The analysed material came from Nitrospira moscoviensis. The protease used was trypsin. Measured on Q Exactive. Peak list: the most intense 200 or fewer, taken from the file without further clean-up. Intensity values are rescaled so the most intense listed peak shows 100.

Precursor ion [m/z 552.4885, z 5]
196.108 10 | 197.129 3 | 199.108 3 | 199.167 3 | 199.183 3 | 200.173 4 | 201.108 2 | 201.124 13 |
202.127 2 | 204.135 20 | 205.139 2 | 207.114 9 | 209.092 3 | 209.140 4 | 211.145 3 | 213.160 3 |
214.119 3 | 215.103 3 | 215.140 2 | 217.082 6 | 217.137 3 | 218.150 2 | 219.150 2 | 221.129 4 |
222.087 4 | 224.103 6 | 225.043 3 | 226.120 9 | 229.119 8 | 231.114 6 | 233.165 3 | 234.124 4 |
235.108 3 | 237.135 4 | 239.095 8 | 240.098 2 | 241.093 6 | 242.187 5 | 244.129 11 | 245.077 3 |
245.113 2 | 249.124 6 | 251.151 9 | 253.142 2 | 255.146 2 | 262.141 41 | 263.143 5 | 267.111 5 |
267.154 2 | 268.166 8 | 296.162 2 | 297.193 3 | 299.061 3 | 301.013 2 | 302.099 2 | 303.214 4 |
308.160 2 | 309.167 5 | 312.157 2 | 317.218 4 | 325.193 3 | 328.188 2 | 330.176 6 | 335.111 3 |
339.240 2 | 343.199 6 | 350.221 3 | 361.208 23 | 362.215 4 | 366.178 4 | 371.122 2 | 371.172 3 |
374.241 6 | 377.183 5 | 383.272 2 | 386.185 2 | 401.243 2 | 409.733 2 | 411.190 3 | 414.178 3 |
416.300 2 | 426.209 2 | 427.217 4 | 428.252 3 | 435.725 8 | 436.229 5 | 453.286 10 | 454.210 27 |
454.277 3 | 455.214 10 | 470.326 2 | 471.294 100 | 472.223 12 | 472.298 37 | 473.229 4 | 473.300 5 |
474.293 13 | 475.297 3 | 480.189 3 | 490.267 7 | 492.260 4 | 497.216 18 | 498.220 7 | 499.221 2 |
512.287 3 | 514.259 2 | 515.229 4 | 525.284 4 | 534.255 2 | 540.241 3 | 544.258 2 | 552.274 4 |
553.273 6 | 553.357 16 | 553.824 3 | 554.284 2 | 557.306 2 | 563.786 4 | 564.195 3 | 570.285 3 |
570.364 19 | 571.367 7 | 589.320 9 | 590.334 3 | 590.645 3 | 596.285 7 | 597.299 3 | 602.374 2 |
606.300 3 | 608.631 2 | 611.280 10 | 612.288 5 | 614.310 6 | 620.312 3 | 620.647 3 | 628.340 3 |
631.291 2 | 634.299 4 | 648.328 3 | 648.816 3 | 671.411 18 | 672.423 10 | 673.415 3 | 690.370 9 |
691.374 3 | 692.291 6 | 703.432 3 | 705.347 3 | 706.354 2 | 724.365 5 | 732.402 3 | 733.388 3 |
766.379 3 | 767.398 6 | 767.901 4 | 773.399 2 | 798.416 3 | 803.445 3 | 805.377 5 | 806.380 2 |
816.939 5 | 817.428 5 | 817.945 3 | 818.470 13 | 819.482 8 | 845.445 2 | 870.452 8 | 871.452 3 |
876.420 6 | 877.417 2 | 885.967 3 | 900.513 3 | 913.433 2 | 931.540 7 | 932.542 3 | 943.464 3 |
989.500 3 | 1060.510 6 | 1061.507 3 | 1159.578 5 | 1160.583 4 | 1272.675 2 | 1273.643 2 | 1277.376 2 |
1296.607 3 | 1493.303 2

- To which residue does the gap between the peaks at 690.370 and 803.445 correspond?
  The peaks are 113.075 apart, matching leucine or isoleucine (L/I) with residue mass 113.084.

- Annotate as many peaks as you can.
  y2-H2O (244.13) | y2-NH3 (245.11) | y2 (262.14) | y2 iso1 (263.14) | internal-DEG (302.10) | internal-DIV (328.19) | y3-H2O (343.20) | internal-IHV (350.22) | y3 (361.21) | y3 iso1 (362.22) | internal-DIH (366.18) | internal-PLTD (427.22) | b4 (428.25) | y4 (474.29) | y4 iso1 (475.30) | b10²⁺ (563.79) | y5 (589.32) | y15³⁺ (590.65) | b6-NH3 (597.30) | b6 (614.31) | b16³⁺ (620.31) | b16³⁺ iso1 (620.65) | y16³⁺ (628.34) | y6 (690.37) | y6 iso1 (691.37) | y13²⁺ (767.40) | y13²⁺ iso1 (767.90) | y7 (803.45) | y14²⁺ (816.94) | b8 (876.42) | b8 iso1 (877.42) | y8 (900.51) | b9 (989.50)

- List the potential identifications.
  ALKDEGFDIHVFDRNTPLTDIVDK, 0.99

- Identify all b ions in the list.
  b4, b6, b8, b9, b10 and b16.

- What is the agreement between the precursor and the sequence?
  Theory gives m/z 552.4867; the error is then +3.2 ppm.